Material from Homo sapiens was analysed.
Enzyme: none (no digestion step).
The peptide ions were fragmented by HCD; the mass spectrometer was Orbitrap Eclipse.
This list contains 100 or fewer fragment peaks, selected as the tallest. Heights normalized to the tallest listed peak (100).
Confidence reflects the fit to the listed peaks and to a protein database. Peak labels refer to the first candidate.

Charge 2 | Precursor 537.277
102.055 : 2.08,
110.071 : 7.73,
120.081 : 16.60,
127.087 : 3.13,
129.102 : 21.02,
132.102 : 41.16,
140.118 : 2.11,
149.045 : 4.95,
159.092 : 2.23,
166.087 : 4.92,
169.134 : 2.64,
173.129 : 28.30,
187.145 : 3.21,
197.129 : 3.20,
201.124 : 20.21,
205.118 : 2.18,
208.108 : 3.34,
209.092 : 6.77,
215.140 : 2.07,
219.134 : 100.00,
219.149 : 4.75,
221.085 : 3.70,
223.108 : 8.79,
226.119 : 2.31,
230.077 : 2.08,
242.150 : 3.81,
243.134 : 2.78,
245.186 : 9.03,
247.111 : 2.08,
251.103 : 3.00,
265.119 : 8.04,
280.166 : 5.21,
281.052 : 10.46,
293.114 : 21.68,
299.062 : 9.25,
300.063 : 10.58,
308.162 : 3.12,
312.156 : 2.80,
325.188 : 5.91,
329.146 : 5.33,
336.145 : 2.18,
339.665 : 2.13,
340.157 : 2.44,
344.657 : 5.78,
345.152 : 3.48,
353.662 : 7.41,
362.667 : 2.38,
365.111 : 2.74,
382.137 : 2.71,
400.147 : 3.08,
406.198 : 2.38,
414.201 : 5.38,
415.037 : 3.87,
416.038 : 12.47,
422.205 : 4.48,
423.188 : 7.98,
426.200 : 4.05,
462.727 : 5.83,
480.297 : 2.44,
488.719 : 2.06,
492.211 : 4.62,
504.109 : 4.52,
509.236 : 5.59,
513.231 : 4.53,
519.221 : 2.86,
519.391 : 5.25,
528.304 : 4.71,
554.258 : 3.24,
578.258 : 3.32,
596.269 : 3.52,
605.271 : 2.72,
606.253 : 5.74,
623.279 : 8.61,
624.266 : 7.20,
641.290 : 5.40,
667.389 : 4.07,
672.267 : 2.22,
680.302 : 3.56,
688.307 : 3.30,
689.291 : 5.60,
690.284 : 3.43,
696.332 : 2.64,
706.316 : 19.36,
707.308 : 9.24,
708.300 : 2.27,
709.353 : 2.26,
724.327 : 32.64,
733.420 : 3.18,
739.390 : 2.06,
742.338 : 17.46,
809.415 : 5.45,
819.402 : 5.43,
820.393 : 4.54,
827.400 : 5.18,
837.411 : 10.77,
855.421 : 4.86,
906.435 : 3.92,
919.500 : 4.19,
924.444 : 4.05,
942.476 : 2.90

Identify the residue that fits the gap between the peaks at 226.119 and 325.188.
The gap amounts to 99.069; the matching residue is valine (V) at residue mass 99.068.

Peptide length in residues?
A total of 10 residues.

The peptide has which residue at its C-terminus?
L/I (leucine or isoleucine).

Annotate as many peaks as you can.
- y1, 132.102
- y2, 219.134
- b2, 226.119
- b3, 325.188
- b5, 554.258
- b6, 641.290
- b7, 742.338
- b8, 855.421
- y2-H2O, 201.124
- b2-H2O, 208.108
- b2-NH3, 209.092
- b3-NH3, 308.162
- b4-H2O, 422.205
- b4-NH3, 423.188
- b6-H2O, 623.279
- b6-NH3, 624.266
- b7-H2O, 724.327
- b8-H2O, 837.411
- b9-H2O, 924.444
- int. PVD, 312.156
- int. VDN, 329.146
- int. PVDN, 426.200
- int. PVDNS, 513.231

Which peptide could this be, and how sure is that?
QPVDNSTISL [0.99]

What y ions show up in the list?
y1 and y2.